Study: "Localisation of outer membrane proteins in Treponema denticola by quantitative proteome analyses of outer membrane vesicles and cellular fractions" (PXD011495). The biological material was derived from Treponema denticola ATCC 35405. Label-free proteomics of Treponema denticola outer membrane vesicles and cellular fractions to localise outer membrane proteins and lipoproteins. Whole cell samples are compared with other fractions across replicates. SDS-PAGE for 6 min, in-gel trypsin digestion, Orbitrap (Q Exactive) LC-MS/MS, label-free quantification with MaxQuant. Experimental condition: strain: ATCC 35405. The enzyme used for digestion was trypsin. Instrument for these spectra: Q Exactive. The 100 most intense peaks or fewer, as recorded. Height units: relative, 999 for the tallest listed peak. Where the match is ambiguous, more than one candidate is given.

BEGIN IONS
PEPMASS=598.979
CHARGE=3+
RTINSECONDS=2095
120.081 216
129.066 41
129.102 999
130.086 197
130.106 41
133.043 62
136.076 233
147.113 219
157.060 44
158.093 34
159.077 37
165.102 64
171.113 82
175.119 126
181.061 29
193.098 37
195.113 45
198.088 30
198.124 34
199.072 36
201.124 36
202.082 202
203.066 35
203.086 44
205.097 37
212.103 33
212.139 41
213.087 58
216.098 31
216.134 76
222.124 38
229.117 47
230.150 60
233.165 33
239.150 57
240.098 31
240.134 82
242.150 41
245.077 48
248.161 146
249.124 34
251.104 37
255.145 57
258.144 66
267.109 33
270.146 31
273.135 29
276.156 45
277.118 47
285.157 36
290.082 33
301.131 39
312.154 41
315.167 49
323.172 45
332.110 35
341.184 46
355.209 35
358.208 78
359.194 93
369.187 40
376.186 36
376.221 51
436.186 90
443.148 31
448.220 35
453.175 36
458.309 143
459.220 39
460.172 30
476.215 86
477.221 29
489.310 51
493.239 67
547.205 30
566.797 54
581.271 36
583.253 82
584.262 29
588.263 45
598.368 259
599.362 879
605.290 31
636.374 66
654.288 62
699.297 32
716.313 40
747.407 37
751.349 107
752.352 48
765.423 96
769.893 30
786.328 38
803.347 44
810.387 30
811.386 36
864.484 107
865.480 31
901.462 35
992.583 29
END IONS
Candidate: KQSDEQSKVEFLQTK [0.99]
PTMs: none | Calculated monoisotopic mass: 1793.9159 Da | Intensity explained: 39% | Backbone bonds with an ion: 12 of 14 | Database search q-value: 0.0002 | Order taken from the database: K1-Q2, S3-D4
Ions assigned: 147.113 = y1; 248.161 = y2; 376.221 = y3; 489.310 = y4; 636.374 = y5; 765.423 = y6; 864.484 = y7; 992.583 = y8; 769.893 = y13++; 459.220 = b4; 588.263 = b5; 716.313 = b6; 803.347 = b7; 129.102 = y1-H2O; 130.086 = y1-NH3; 230.150 = y2-H2O; 358.208 = y3-H2O; 359.194 = y3-NH3; 747.407 = y6-H2O; 239.150 = b2-H2O; 240.134 = b2-NH3; 120.081 = b2-H2O++; 699.297 = b6-NH3; 786.328 = b7-NH3; 332.110 = int(SDE); 376.186 = int(VEF); 460.172 = int(QSDE); 130.106 = y1-H2O M+1; 865.480 = y7 M+1